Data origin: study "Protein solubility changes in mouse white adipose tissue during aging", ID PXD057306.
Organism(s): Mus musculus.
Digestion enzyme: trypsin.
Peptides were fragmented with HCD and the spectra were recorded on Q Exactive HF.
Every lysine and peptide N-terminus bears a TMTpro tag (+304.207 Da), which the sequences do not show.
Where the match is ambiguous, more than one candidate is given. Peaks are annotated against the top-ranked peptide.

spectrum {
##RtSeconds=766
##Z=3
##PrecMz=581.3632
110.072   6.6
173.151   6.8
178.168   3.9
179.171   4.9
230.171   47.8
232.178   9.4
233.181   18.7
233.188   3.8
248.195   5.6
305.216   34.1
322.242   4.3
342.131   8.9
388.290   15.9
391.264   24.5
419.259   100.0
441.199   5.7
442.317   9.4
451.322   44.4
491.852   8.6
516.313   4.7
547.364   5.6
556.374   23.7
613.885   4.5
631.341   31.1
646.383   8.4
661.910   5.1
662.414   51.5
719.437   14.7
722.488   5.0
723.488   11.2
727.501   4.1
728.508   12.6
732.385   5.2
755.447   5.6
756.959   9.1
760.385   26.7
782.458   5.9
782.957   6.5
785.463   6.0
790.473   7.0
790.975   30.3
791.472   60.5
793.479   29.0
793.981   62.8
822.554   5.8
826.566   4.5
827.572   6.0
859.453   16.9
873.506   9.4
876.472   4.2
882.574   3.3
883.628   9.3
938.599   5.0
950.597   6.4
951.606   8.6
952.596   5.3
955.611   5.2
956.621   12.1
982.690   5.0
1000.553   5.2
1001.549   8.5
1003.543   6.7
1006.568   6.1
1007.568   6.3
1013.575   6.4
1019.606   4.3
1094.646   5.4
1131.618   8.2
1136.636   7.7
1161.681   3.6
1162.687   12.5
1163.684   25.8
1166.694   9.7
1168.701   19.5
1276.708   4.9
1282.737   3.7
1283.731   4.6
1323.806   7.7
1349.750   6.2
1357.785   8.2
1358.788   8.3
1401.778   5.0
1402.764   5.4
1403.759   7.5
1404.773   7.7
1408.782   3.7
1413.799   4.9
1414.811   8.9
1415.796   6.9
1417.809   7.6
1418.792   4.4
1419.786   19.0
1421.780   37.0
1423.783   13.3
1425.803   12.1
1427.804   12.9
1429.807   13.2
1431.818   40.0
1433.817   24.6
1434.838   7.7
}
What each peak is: 451.322 [y1 +K], 883.628 [y2 +K], 442.317 [y2^2], 982.690 [y3 +V], 491.852 [y3^2], 556.374 [y4^2 +E], 613.885 [y5^2 +D], 662.414 [y6^2 +P], 419.259 [b1 +N], 516.313 [b2 +P], 631.341 [b3 +D], 760.385 [b4 +E], 859.453 [b5 +V], 646.383 [b6^2 +K], 547.364 [y4-H2O^2], 391.264 [a1], 732.385 [a4], 342.131 [PDE internal], 441.199 [PDEV internal], 873.506 [PDEVK internal], 305.216 [tag ion]
Sequence: NPDEVKK
Estimated confidence: secure
Share of listed intensity explained: 33% | Backbone bonds with an ion: 6 of 6 | Protein: Parvalbumin alpha (Pvalb, P32848) | Position in protein: 40-46 | Order not shown by the fragments: none